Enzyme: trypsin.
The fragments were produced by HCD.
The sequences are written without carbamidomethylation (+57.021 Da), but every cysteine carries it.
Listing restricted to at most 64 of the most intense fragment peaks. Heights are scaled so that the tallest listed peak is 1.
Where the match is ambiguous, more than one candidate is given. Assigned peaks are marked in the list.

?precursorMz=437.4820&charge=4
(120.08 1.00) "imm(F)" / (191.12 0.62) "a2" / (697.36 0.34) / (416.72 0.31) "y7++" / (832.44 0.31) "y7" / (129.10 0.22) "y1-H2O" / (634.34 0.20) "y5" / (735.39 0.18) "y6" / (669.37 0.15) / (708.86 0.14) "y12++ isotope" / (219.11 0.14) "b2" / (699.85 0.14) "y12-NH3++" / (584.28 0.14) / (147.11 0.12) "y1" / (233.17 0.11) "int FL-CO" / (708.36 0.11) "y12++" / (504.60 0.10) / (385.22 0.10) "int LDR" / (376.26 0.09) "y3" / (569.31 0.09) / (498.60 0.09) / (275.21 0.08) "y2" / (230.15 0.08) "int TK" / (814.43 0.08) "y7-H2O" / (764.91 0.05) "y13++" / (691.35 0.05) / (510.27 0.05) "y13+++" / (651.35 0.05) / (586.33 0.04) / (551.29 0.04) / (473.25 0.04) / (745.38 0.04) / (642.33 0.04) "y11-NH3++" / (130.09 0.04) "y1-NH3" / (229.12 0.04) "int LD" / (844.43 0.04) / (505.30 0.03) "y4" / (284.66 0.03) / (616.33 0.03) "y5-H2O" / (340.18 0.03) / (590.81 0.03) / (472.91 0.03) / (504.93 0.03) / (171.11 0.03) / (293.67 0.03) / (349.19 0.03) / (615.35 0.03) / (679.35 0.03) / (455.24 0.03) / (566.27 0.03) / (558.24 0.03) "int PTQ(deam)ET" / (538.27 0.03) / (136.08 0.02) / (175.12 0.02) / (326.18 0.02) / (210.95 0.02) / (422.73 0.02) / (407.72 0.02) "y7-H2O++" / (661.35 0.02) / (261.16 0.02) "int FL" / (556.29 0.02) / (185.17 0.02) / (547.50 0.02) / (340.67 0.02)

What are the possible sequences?
AFLDRPSQPTQ(deam)ETKK
Estimated probability: 99%

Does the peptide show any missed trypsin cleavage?
After K14; 1 in total.